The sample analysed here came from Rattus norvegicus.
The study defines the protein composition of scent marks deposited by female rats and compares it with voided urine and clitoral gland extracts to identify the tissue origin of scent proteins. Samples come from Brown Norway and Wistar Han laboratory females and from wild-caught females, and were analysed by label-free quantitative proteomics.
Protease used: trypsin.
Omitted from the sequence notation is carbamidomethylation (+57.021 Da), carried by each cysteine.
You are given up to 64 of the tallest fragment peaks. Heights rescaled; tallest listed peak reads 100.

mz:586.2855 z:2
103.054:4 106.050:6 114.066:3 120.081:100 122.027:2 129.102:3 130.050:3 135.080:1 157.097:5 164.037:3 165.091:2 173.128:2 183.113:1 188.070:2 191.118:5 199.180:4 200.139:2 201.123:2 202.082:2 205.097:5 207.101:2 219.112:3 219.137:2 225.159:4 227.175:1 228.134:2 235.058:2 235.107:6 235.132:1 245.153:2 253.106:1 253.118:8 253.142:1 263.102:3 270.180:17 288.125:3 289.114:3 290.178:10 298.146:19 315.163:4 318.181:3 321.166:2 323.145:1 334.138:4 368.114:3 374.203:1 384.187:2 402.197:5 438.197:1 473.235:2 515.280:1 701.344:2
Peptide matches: {"ISSNLADFAFS": "good, 90%"}
Modified residues: none | Molecular formula: C53H78N12O18 | Calculated mass: 1170.5557 Da | Precursor error: +0.6 ppm | Share of listed intensity explained: 57% | Backbone bonds with an ion: 6 of 10 | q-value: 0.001 | Neutral mass: 1170.556 Da | Termini: one end was not made by the enzyme | Order taken from the database: I1-S2, S3-N4, A6-D7, F8-A9
What each peak is: 106.050 (y1+); 120.081 (immonium F); 173.128 (a2+); 183.113 (b2-H2O+); 191.118 (internal FA-CO); 200.139 (internal NL-CO); 201.123 (b2+); 202.082 (internal SN); 219.112 (internal FA); 228.134 (internal NL); 235.107 (y2-H2O+); 253.118 (y2+); 263.102 (internal DF); 289.114 (internal SSN); 334.138 (internal ADF); 374.203 (a4+); 384.187 (b4-H2O+); 402.197 (b4+); 515.280 (b5+); 701.344 (b7+)